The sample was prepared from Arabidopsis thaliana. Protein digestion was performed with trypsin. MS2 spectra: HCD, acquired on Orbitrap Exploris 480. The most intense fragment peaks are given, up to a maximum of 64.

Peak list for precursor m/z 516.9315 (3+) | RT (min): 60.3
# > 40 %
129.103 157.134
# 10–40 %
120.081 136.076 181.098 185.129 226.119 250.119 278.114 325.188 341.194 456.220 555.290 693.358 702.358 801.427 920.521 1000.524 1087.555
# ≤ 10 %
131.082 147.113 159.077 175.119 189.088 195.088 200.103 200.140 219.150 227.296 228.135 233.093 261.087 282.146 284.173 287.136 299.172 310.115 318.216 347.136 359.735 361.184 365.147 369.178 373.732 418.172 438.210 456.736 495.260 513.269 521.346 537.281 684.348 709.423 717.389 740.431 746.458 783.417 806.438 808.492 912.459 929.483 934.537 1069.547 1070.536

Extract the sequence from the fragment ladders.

The precursor's neutral mass is 1547.773 Da, given m/z 516.9315 and charge 3+.

Here is the y series, read from the C-terminus and starting from water plus a proton (19.018):
y1 147.113: +128.095 = K
y2 284.173: +137.060 = H
y3 341.194: +57.021 = G
y4 456.220: +115.026 = possibly D
y5 555.290: +99.070 = V
y6 702.358: +147.068 = F
y7 801.427: +99.069 = V
y8 929.483: +128.056 = Q
y9 1000.524: +71.041 = A
y10 1087.555: +87.031 = S
From: last y ion; to: whole peptide (MH+); difference: 461.22 = a gap, not read here

b-ion ladder, read starting at the N-terminus, from a single proton (1.007):
b2 185.129: +184.122 = tentatively A + L/I, order unknown
b3 299.172: +114.043 = N

From b 299.172, y 1087.555 and the neutral mass: 163.06 = Y

Reading, N- to C-terminus: <gap 184.122>NYSAQVFV<gap 115.026>GHK (unresolved stretches are given as masses).

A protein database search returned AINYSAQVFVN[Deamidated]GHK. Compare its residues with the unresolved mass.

The gap of 184.122 is AI, calculated 184.121.
The gap of 115.026 is N[Deamidated], calculated 115.027.
The whole peptide comes to 1547.773 Da, against 1547.773 measured.

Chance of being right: 99%
Identified fragments: imm(F) at 120.081, y1-H2O at 129.103, internal SA-CO at 131.082, imm(Y) at 136.076, y1 at 147.113, a2 at 157.134, internal SA at 159.077, b2 at 185.129, internal GH at 195.088, internal AQ at 200.103, internal IN-CO at 200.140, internal IN at 228.135, internal NY-CO at 250.119, internal NY at 278.114, b3-NH3 at 282.146, y2 at 284.173, internal SAQ at 287.136, b3 at 299.172, internal N[Deamidated]GH at 310.115, y3 at 341.194, internal NYS-H2O at 347.136, internal NYS at 365.147, y4-H2O at 438.210, y4 at 456.220, y8-NH3 2+ at 456.736, y5 at 555.290, y6 at 702.358, y7 at 801.427, y8-NH3 at 912.459, y8 at 929.483, y9 at 1000.524, y10-H2O at 1069.547, y10-NH3 at 1070.536, y10 at 1087.555